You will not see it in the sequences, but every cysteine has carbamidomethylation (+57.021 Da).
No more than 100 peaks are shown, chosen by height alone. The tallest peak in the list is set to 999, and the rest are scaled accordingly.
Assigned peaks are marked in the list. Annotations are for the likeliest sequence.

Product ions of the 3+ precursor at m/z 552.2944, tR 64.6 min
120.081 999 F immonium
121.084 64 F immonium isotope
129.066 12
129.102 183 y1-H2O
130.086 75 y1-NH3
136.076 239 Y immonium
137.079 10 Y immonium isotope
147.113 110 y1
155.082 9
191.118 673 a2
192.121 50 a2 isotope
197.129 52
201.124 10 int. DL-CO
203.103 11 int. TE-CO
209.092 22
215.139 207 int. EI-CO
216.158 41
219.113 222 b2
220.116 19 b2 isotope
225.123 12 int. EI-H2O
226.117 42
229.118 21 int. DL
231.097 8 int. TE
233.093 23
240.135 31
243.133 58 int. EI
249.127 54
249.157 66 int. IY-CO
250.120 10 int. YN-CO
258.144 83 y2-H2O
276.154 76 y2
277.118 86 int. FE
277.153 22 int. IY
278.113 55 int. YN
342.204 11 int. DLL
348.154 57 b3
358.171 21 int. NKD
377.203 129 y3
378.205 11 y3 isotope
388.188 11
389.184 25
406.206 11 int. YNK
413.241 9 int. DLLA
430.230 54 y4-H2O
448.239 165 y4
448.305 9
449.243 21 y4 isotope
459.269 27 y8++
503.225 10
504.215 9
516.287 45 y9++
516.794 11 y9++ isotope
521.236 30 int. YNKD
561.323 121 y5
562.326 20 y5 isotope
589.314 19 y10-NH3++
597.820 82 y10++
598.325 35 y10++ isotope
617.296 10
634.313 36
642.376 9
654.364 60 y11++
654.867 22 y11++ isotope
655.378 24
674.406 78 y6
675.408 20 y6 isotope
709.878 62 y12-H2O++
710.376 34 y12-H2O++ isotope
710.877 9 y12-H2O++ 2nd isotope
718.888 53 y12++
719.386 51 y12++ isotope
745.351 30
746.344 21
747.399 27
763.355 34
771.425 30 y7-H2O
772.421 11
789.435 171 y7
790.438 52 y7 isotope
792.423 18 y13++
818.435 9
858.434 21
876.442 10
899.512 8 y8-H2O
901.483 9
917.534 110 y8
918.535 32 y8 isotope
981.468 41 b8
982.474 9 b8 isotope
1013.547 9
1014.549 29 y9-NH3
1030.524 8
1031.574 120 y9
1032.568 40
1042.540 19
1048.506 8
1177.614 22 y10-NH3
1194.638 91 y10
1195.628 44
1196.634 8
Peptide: AFEIYNKDLLATEK
How sure: almost certain, 99%
Also possible: none
Modified residues: none; Chemical formula: C76H119N17O24; Explained intensity: 88%; Bonds covered: 13 of 13; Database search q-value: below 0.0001; Precursor neutral mass: 1653.861 Da; Order not shown by the fragments: none

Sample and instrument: Organism(s): Streptococcus mutans serotype C. Conditions of this sample: material: cytoplasmic membrane; medium: Terleckyj defined medium; genotype: sfp deletion. Digested with trypsin. The mass spectrometer used for acquisition was Q Exactive HF.